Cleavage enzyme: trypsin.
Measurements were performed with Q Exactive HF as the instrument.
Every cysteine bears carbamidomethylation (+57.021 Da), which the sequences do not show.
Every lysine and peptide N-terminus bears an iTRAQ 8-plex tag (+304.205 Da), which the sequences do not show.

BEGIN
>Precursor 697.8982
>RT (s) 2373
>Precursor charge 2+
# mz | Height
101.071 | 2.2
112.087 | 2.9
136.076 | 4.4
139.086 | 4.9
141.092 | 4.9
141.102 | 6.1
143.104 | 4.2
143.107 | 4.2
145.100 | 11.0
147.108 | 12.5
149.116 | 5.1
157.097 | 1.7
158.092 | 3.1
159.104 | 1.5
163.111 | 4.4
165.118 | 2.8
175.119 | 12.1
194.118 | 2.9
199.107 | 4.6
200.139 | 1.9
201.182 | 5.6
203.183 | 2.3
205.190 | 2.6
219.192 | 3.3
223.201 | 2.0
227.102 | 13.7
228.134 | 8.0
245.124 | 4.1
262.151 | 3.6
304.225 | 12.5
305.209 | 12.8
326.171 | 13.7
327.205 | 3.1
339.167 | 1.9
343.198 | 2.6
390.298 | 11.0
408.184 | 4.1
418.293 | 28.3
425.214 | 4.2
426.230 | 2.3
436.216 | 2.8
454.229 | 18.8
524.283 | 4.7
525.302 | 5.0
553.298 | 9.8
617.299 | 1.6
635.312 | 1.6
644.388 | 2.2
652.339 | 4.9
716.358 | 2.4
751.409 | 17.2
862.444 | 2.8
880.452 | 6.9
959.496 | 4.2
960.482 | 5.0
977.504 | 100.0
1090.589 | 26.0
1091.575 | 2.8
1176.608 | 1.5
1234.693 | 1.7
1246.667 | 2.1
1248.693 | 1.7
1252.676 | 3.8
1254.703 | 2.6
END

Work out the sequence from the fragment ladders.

The precursor, m/z 697.8982 with charge state 2+, has neutral mass 1393.782 Da.

Series: y; read from: C-terminus; start: water plus a proton (19.018):
y1 175.119: +156.101 = R
y2 262.151: +87.032 = S
y3 425.214: +163.063 = Y
y4 524.283: +99.069 = V
y5 652.339: +128.056 = Q
y6 751.409: +99.070 = V
y7 880.452: +129.043 = E
y8 977.504: +97.052 = P
MH+ minus the last y ion: 417.29 = L/I with the terminal +304.21

b series from the N-terminal end, starting value H+ (1.007):
b1 418.293: +417.286 = L/I with the terminal +304.21
b3 644.388: +226.095 = a gap that could be E + P

The peptide comes out as IPEVQVYSR, calculated mass 1393.787 Da. The steps do not tell L from I, so the letters chosen there are not shown by the ladders.

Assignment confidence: firm
Fragment matches: {"101.071": "Q immonium", "112.087": "R-NH3 immonium", "136.076": "Y immonium", "158.092": "y1-NH3", "175.119": "y1", "199.107": "PE-CO internal", "200.139": "VQ-CO internal", "227.102": "PE internal", "228.134": "VQ internal", "245.124": "y2-NH3", "262.151": "y2", "326.171": "PEV internal", "327.205": "VQV internal", "390.298": "a1", "408.184": "y3-NH3", "418.293": "b1", "425.214": "y3", "454.229": "PEVQ internal", "524.283": "y4", "553.298": "PEVQV internal", "635.312": "y5-NH3", "644.388": "b3", "652.339": "y5", "716.358": "PEVQVY internal", "751.409": "y6", "862.444": "y7-H2O", "880.452": "y7", "959.496": "y8-H2O", "960.482": "y8-NH3", "977.504": "y8"}